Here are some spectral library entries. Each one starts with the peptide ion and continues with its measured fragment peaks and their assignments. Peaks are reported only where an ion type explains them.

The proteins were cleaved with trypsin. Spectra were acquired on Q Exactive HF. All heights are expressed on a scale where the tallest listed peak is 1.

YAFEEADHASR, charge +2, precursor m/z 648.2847
* 102.055 -> 0.11 immonium E
* 110.071 -> 0.25 immonium H
* 120.081 -> 1.00 immonium F
* 136.075 -> 0.83 immonium Y
* 175.119 -> 0.18 y1
* 191.118 -> 0.07 int AF-CO
* 207.112 -> 0.53 a2
* 219.113 -> 0.05 int AF
* 235.107 -> 0.38 b2
* 249.122 -> 0.13 int FE-CO
* 277.118 -> 0.13 int FE
* 328.658 -> 0.01 y6 2+
* 333.187 -> 0.09 y3
* 348.155 -> 0.02 int AFE
* 382.175 -> 0.08 b3
* 393.180 -> 0.08 y7 2+
* 406.160 -> 0.02 int FEE
* 448.695 -> 0.06 y8-H2O 2+
* 457.699 -> 0.07 y8 2+
* 470.246 -> 0.29 y4
* 511.218 -> 0.02 b4
* 522.227 -> 0.02 y9-H2O 2+
* 531.235 -> 0.25 y9 2+
* 566.754 -> 0.11 y10 2+
* 585.273 -> 0.07 y5
* 656.310 -> 0.17 y6
* 767.340 -> 0.03 y7-H2O
* 785.352 -> 0.34 y7
* 896.379 -> 0.02 y8-H2O
* 914.395 -> 0.22 y8
* 1061.460 -> 0.24 y9
* 1132.499 -> 0.03 y10
Assignment confidence: 0.99

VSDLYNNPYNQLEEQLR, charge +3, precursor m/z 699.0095
* 175.119 -> 0.94 y1
* 284.123 -> 0.39 b3-H2O
* 302.134 -> 0.31 b3
* 316.150 -> 0.29 int SDL
* 375.166 -> 0.11 int NPY
* 416.261 -> 0.19 y3
* 503.223 -> 0.09 int PYNQ
* 545.304 -> 0.51 y4
* 636.816 -> 0.11 y10-NH3 2+
* 645.325 -> 0.10 y10 2+
* 674.346 -> 1.00 y5
* 787.431 -> 0.85 y6
* 806.361 -> 0.33 b7
* 898.453 -> 0.09 y7-NH3
* 915.493 -> 0.37 y7
* 1012.509 -> 0.11 y8-NH3
* 1029.529 -> 0.53 y8
* 1289.646 -> 0.31 y10
Assignment confidence: 0.99

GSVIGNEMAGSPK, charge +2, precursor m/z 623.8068
* 86.097 -> 1.00 immonium L/I
* 102.055 -> 0.10 immonium E
* 129.102 -> 0.56 y1-H2O
* 147.113 -> 0.23 y1
* 226.118 -> 0.22 b3-H2O
* 244.129 -> 0.10 b3
* 388.219 -> 0.01 y4
* 459.256 -> 0.03 y5
* 590.297 -> 0.04 y6
* 833.381 -> 0.02 y8
* 873.383 -> 0.01 y9-NH3
* 890.403 -> 0.18 y9
* 1003.483 -> 0.08 y10
Assignment confidence: 0.99

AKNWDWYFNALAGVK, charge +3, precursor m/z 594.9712
* 129.102 -> 0.76 y1-H2O
* 136.076 -> 1.00 immonium Y
* 147.113 -> 0.29 y1
* 159.092 -> 0.33 immonium W
* 200.139 -> 0.21 b2
* 228.134 -> 0.17 int AGV
* 229.155 -> 0.27 y2-NH3
* 242.150 -> 0.07 int LAG
* 244.165 -> 0.08 y5 2+
* 283.143 -> 0.08 int YF-CO
* 299.171 -> 0.04 int NAL
* 301.129 -> 0.05 int NW
* 303.202 -> 0.07 y3
* 311.139 -> 0.04 int YF
* 341.218 -> 0.04 int LAGV
* 374.240 -> 0.15 y4
* 416.157 -> 0.02 int NWD
* 487.323 -> 0.08 y5
* 558.360 -> 0.08 y6
* 615.290 -> 0.05 b5
* 655.375 -> 0.02 y7-NH3
* 672.403 -> 0.16 y7
* 801.366 -> 0.05 b6
* 819.470 -> 0.16 y8
* 964.432 -> 0.04 b7
* 982.527 -> 0.04 y9
Assignment confidence: 0.99

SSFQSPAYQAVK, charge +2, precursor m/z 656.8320
* 101.071 -> 0.14 immonium Q
* 120.081 -> 1.00 immonium F
* 129.102 -> 0.83 y1-H2O
* 136.076 -> 0.31 immonium Y
* 147.113 -> 0.23 y1
* 207.112 -> 0.06 int SF-CO
* 216.098 -> 0.07 int QS
* 235.107 -> 0.03 int SF
* 246.181 -> 0.04 y2
* 276.134 -> 0.14 int FQ
* 304.129 -> 0.10 b3-H2O
* 317.218 -> 0.04 y3
* 363.166 -> 0.06 int SFQ
* 388.718 -> 0.03 y7 2+
* 428.250 -> 0.03 y4-NH3
* 445.277 -> 0.04 y4
* 450.198 -> 0.02 b4
* 460.218 -> 0.03 int FQSP
* 531.255 -> 0.04 int PAYQA
* 608.340 -> 0.04 y5
* 679.376 -> 0.02 y6
* 776.429 -> 0.18 y7
* 863.461 -> 0.19 y8
* 974.497 -> 0.05 y9-NH3
* 991.520 -> 0.03 y9
Assignment confidence: 0.99